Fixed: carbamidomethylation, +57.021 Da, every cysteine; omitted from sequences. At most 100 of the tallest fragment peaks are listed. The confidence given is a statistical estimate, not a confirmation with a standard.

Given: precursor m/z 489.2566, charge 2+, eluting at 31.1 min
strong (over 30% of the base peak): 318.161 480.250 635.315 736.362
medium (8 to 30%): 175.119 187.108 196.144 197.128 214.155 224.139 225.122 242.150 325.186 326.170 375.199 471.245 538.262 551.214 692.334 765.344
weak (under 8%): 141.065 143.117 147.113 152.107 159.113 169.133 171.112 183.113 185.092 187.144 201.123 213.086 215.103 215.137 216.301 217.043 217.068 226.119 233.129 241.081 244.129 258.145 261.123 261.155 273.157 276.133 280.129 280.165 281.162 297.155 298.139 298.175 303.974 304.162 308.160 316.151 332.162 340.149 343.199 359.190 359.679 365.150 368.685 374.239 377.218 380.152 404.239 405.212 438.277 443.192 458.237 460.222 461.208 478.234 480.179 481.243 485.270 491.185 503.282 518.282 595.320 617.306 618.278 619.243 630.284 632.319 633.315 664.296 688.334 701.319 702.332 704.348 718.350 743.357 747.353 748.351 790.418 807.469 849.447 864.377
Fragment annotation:
y1 +R	175.119
y2 +E	304.162
y3 +A	375.199
y4 +Y	538.262
y5 +P	635.315
y5^2	318.161
y6 +T	736.362
y6^2	368.685
y7 +L	849.447
b2 +QL	242.150
b3 +T	343.199
y4-17^2	261.123
y5-18	617.306
y6-18	718.350
y6-18^2	359.679
b2-18	224.139
b2-17	225.122
b3-18	325.186
b3-17	326.170
a2	214.155
precursor-18^2	480.250
int PYA	332.162
Interpretation: QLTPYAER (very high, 99%)
PTMs: none
Error: +0.9 ppm
Source protein: Apolipoprotein A-IV (APOA4, F1N3Q7)
Location: 231-238
Protein's organism: Bos taurus
Measured neutral mass: 976.499 Da
Residues the ladder does not order: none

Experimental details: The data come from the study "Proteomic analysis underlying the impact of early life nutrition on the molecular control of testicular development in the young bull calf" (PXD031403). This sample is of Bos taurus origin. Experimental condition: material: testes parenchyma. Digestion of the proteins employed trypsin. Note that the data were acquired on Q Exactive with HCD fragmentation.